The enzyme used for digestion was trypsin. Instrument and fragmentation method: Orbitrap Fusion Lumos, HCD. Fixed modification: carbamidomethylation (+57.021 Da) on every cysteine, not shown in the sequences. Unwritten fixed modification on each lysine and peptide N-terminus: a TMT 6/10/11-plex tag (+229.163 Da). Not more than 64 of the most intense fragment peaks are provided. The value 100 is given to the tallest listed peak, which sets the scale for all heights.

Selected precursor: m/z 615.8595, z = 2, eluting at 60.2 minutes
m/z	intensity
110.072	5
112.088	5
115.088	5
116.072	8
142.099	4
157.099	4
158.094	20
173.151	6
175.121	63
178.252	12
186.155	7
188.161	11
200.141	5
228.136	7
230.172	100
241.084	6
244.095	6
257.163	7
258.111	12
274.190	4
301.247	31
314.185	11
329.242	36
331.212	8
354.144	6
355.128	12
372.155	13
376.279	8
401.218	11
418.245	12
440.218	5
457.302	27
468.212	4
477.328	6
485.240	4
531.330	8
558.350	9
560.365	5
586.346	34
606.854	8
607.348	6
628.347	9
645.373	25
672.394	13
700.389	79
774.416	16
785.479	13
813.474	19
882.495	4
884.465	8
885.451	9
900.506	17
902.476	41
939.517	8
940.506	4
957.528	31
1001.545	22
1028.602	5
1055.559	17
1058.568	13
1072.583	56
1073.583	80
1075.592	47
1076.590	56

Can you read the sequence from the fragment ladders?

From precursor m/z 615.8595 and charge 2+, the neutral mass comes to 1229.704 Da.

In the y series, reading runs from the C-terminus and begins at water plus a proton (19.018):
y1 175.121: +156.103 = R
y2 274.190: +99.069 = V
y3 331.212: +57.022 = G
y4 418.245: +87.033 = S
y5 531.330: +113.085 = L/I
y6 645.373: +114.043 = N
y7 774.416: +129.043 = E
y8 902.476: +128.060 = Q
Whole peptide (MH+) minus the last y ion: 328.24 = V with the terminal +229.16

b series, N-terminal end first, starting from the mass of a proton (1.007):
b1 329.242: +328.235 = V with the terminal +229.16
b2 457.302: +128.060 = Q
b3 586.346: +129.044 = E
b4 700.389: +114.043 = N
b5 813.474: +113.085 = L/I
b6 900.506: +87.032 = S
b7 957.528: +57.022 = G
From the last b ion to the whole peptide (MH+, less water): 255.17 = a gap that could be R + V

Match = VQENISGVR, mass (calc.) = 1229.693 Da. The mass differences alone cannot distinguish L from I.

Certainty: firm, 99%
Matched peaks: R-NH3 immonium = 112.088, GV internal = 157.099, y1-NH3 = 158.094, y1 = 175.121, NI-CO internal = 200.141, NI internal = 228.136, cleaved tag = 230.172, EN internal = 244.095, y2-NH3 = 257.163, QE internal = 258.111, y2 = 274.190, a1 = 301.247, y3-NH3 = 314.185, b1 = 329.242, y3 = 331.212, QEN-H2O internal = 354.144, QEN internal = 372.155, y4-NH3 = 401.218, y4 = 418.245, b2 = 457.302, QENI internal = 485.240, y5 = 531.330, a3 = 558.350, b3 = 586.346, precursor-H2O²⁺ = 606.854, precursor-NH3²⁺ = 607.348, y6-NH3 = 628.347, y6 = 645.373, a4 = 672.394, b4 = 700.389, y7 = 774.416, a5 = 785.479, b5 = 813.474, b6-H2O = 882.495, y8-H2O = 884.465, y8-NH3 = 885.451, b6 = 900.506, y8 = 902.476, b7-H2O = 939.517, b7-NH3 = 940.506, b7 = 957.528